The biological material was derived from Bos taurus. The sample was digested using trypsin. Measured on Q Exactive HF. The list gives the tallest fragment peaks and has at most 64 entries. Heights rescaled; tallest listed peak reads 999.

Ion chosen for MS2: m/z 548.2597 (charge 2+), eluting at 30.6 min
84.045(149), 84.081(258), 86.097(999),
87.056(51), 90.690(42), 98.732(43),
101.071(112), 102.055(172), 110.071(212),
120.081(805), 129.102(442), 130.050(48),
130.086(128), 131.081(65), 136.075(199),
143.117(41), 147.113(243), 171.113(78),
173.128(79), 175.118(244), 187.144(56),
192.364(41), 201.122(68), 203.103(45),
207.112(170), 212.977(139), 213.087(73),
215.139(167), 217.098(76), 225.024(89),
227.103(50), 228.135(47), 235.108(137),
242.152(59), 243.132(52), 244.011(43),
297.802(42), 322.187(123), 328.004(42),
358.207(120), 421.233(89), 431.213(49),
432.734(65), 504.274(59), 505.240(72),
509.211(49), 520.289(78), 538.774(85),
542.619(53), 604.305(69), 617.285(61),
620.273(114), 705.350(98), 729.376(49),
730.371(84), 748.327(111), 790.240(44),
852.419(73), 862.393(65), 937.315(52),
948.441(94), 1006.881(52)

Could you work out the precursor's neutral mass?
With 1.00728 as the proton mass, (m/z − 1.00728) × 2 = 1094.505 Da.

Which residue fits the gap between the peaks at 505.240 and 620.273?
Between the peaks lies a gap of 115.033, matching aspartate (D), for which the residue mass is 115.027.

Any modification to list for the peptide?
Yes, it carries oxidation on M6.

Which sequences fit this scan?
FSLQDM[Oxidation]PNK (firm)

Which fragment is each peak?
Imm-L/I 86.10
Imm-F 120.08
y1-H2O 129.10
Imm-K-NH3 84.08
y1 147.11
a2 207.11
Imm-Q-NH3 84.05
b2 235.11
y1-NH3 130.09
y3 358.21
y5 620.27
Imm-Q 101.07
y6 748.33
y8 948.44
int SL-CO 173.13
b2-H2O 217.10
y4 505.24
int SL 201.12
Imm-N 87.06
y7(2+) 431.21

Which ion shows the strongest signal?
The annotation at m/z 86.097 is Imm-L/I, which stands for the immonium ion of leucine or isoleucine.